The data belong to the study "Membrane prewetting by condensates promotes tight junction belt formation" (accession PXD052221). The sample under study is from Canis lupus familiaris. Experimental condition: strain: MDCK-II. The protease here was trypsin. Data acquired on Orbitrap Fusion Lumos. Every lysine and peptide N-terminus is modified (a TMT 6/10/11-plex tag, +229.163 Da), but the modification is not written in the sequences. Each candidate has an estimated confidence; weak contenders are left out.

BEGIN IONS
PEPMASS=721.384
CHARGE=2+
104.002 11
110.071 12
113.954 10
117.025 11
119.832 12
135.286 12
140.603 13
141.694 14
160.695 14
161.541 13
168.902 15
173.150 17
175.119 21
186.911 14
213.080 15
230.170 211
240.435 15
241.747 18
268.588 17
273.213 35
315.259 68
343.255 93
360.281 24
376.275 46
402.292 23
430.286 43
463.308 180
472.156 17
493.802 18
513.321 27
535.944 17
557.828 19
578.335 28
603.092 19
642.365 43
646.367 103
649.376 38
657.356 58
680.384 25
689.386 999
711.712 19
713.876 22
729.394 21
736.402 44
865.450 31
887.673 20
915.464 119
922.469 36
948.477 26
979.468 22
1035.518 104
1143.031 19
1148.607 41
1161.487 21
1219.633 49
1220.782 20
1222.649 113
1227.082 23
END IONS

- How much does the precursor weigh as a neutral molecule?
  Taking the proton mass 1.00728 off the m/z and then multiplying by 2 gives 1440.753 Da.

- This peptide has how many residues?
  Number of residues: 9.

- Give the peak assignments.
  y1 +K 376.275; y2 +S 463.308; y3 +D 578.335; y4 +A 649.376; y5 +S 736.402; y6 +E 865.450; b1 +L 343.255; b2 +S 430.286; b7 979.468; y8-CH4SO 1035.518; b3-CH4SO 513.321; b4-CH4SO 642.365; b5-CH4SO 729.394; b7-CH4SO 915.464; a1 315.259; a2 402.292; p-CH4SO++ 689.386; cleaved tag 230.170

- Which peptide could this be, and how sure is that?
  - LSM[+15.9949]ESADSK (99%)

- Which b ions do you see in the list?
  b1, b2 and b7.